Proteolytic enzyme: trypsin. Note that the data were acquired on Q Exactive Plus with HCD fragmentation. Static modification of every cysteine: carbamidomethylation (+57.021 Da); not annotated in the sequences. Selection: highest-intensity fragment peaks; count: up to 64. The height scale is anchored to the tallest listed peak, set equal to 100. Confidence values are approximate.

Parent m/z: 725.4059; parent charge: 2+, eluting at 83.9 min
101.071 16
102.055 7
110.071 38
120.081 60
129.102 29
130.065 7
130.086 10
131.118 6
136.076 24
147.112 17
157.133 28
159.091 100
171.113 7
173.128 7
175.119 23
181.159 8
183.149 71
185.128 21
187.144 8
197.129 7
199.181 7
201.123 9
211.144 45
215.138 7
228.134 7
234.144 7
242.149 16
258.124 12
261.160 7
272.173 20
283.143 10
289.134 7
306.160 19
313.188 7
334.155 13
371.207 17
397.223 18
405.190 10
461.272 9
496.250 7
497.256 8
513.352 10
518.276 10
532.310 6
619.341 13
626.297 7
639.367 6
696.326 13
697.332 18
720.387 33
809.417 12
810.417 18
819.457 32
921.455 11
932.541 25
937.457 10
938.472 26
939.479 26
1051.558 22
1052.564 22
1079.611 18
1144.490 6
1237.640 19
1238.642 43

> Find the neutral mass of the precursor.
1448.797 Da. Working: subtract the proton mass 1.00728 from the m/z, then multiply by 2.

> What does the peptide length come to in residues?
The peptide is 13 residues long.

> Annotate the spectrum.
120.081 = Imm-F | 129.102 = y1-H2O | 130.086 = y1-NH3 | 147.112 = y1 | 157.133 = a2 | 159.091 = Imm-W | 185.128 = b2 | 234.144 = y2 | 371.207 = b3 | 405.190 = internal-AWF | 461.272 = y4 | 518.276 = b4 | 532.310 = y5 | 619.341 = y6 | 720.387 = y7 | 819.457 = y8 | 932.541 = y9 | 1079.611 = y10

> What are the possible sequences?
IAWFLVTSANLSK (0.99)

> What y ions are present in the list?
y1, y2, y4, y5, y6, y7, y8, y9 and y10.